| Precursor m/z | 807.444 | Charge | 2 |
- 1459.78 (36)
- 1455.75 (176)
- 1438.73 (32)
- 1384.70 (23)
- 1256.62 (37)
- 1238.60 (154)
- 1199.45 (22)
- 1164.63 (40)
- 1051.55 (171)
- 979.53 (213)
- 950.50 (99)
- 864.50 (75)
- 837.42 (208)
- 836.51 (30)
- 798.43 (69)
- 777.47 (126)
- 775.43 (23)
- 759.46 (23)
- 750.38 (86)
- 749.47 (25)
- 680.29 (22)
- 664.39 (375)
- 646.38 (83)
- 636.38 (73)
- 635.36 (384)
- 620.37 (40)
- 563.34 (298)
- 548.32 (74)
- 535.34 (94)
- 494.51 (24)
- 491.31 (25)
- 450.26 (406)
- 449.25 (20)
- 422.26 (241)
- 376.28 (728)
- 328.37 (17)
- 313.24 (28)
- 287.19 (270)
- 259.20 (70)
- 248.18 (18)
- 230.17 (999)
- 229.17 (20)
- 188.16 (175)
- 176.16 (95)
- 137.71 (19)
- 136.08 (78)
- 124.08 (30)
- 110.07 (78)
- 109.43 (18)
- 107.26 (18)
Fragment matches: [(376.28, "y1"), (491.31, "y2"), (548.32, "y3"), (635.36, "y4"), (750.38, "y5"), (837.42, "y6"), (950.50, "y7"), (1051.55, "y8"), (1164.63, "y9"), (287.19, "b1"), (450.26, "b2"), (563.34, "b3"), (664.39, "b4"), (777.47, "b5"), (864.50, "b6"), (979.53, "b7"), (1238.60, "b10"), (646.38, "b4-H2O"), (759.46, "b5-H2O"), (259.20, "a1"), (422.26, "a2"), (535.34, "a3"), (749.47, "a5"), (836.51, "a6"), (798.43, "parent-H2O++"), (136.08, "immonium Y"), (230.17, "cleaved tag")]
Peptide call: (tmt)-GYLTLSDSGDK(tmt) (confidence 99%)
Modifications: a TMT 6/10/11-plex tag on the N-terminus and a TMT 6/10/11-plex tag on K11 | Explained intensity: 84% | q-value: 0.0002 | Taxon: Homo sapiens | Order not fixed by the main ion series: none

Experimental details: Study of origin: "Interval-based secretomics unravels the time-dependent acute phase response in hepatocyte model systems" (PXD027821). The sample was obtained from Homo sapiens. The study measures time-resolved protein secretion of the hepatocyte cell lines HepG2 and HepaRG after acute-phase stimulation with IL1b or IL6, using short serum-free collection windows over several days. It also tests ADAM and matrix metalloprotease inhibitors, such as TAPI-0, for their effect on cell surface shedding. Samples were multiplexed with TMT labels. Secretomes dried, processed by SP3, digested with trypsin/LysC, TMT-labelled, pooled, high-pH reversed-phase fractionated into 8 fractions; nanoLC C18 50 cm, DDA on Q Exactive Plus or Orbitrap Fusion Lumos. Recorded for this sample: material: secretome (cell culture supernatant). Digestion was done with trypsin.